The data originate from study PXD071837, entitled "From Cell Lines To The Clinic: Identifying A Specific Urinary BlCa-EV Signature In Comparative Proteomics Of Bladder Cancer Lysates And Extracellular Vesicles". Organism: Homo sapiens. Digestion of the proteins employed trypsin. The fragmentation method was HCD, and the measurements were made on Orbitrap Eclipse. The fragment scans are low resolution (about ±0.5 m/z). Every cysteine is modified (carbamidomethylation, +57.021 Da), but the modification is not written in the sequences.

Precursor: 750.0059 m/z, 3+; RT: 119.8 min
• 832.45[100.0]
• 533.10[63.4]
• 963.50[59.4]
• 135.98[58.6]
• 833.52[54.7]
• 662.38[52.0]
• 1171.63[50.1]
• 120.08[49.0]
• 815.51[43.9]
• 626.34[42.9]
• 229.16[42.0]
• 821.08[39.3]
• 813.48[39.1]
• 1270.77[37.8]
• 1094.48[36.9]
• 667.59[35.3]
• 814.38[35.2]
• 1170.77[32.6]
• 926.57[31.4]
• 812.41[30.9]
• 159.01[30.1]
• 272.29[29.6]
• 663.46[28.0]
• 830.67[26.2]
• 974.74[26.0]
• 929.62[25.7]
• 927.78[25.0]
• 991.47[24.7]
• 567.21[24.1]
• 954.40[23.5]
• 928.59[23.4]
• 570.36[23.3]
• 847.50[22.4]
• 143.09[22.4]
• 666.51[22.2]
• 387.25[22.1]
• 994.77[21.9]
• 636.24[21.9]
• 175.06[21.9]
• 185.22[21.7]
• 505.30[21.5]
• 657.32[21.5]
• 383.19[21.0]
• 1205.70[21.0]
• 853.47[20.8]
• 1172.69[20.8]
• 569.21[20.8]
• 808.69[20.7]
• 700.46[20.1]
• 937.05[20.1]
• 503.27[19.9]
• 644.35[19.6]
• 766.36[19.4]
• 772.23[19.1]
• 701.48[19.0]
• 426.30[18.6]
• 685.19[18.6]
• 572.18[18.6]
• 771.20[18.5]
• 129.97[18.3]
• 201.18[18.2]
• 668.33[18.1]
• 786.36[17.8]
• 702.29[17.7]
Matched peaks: 175.06 is y1 | 272.29 is y2 | 662.38 is y5 | 832.45 is y7 | 963.50 is y8 | 1094.48 is y9 | 567.21 is b5 | 991.47 is b8 | 644.35 is y5-H2O | 120.08 is imm F | 135.98 is imm Y | 663.46 is y5 M+1 | 833.52 is y7 M+1
Candidates:
1) FTGNFFYNYMMGIEFNPR | 99%
Source protein: 7-dehydrocholesterol reductase (DHCR7, Q9UBM7)
Organism: Homo sapiens
Observed mass: 2246.996 Da
Order not shown by the fragments: F1-F5, F6-N8, G12-I13, E14-N16